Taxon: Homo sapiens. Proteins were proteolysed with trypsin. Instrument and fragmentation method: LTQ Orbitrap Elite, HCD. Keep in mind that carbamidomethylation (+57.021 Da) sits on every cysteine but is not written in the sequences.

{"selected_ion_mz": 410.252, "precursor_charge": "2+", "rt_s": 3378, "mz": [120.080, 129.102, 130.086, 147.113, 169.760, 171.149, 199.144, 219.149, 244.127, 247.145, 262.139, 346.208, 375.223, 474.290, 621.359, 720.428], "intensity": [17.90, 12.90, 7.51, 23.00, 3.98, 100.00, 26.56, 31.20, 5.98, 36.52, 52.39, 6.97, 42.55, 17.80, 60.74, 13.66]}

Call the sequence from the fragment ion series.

Neutral mass 818.489 Da (precursor m/z 410.252, 2+).

y series from the C-terminal end, starting value H2O + H+ (19.018):
y1 147.113: +128.095 = K
y2 262.139: +115.026 = D
y3 375.223: +113.084 = L/I
y4 474.290: +99.067 = V
y5 621.359: +147.069 = F
y6 720.428: +99.069 = V
Subtract the last y ion from the whole peptide (MH+): 99.07 = V

b-ion series, N-terminus onward, starting at 1.007 (a proton):
b2 199.144: +198.137 = a gap consistent with V + V
b3 346.208: +147.064 = F

Matched to VVFVIDK, 818.490 Da calc. The steps do not tell L from I, so the letters chosen there are not shown by the ladders.

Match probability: 99%
Annotation: y1 = 147.113, y2 = 262.139, y3 = 375.223, y4 = 474.290, y5 = 621.359, y6 = 720.428, b2 = 199.144, b3 = 346.208, y1-H2O = 129.102, y1-NH3 = 130.086, y2-H2O = 244.127, a2 = 171.149, VF-CO internal = 219.149, VF internal = 247.145, immonium F = 120.080